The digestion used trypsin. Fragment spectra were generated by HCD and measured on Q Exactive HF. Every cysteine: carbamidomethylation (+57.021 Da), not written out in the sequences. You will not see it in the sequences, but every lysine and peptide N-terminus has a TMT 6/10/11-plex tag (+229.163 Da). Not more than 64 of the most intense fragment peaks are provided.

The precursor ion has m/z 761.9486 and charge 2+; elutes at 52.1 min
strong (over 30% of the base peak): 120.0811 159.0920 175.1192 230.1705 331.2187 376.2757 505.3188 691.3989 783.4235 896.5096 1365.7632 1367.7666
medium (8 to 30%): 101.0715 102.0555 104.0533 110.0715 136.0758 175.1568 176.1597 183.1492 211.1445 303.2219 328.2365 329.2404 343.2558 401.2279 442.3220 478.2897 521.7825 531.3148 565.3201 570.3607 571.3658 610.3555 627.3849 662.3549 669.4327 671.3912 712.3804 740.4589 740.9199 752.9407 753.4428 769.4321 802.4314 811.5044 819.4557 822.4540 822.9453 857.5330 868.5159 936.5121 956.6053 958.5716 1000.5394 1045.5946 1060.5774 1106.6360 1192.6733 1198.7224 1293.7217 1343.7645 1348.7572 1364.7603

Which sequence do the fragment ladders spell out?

The precursor ion (m/z 761.9486, charge 2+) has a neutral mass of 1521.883 Da.

Reading the y ions from the C-terminus, with water plus a proton (19.018) as the start:
y1 175.1192: +156.1014 = R
y ion 627.3849: +452.2657 = a gap of unknown composition
y ion 740.4589: +113.0740 = L/I
y ion 811.5044: +71.0455 = A
y ion 958.5716: +147.0672 = F
y ion 1045.5946: +87.0230 = S
y ion 1192.6733: +147.0787 = F
The whole peptide (MH+) lies 330.22 above the last y ion, matching T with the terminal +229.16

Stepping through the b ions from the N-terminus, beginning from a proton (1.007):
b1 331.2187: +330.2114 = T with the terminal +229.16
b2 478.2897: +147.0710 = F
b3 565.3201: +87.0304 = S
b4 712.3804: +147.0603 = F
b5 783.4235: +71.0431 = A
b6 896.5096: +113.0861 = L/I
b8 1106.6360: +210.1264 = a gap (could be L/I + P, in either order)
b10 1348.7572: +242.1212 = a gap (could be E + L/I, or N + Q, in either order)
Beyond the last b ion, up to the whole peptide (MH+, less water): 156.12 = R

These steps get as far as TFSFAL{210.1264}{242.1212}R, leaving the gaps open. Leu and Ile weigh the same, so both are written L.

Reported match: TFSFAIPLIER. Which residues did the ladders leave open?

210.1264: PL, 210.137 by calculation
242.1212: IE, 242.127 by calculation
The whole peptide comes to 1521.876 Da, against 1521.883 measured.

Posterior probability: 99%
Identified fragments:
175.1192,y1
230.1705,tag ion
783.4235,b5
896.5096,b6
331.2187,b1
120.0811,immonium F
627.3849,y5
1192.6733,y10
1045.5946,y9
610.3555,y5-NH3
565.3201,b3
753.4428,prec-NH3 2+
712.3804,b4
478.2897,b2
740.4589,y6
303.2219,a1
102.0555,immonium E
1348.7572,b10
958.5716,y8
752.9407,prec-H2O 2+
811.5044,y7
1106.6360,b8
868.5159,a6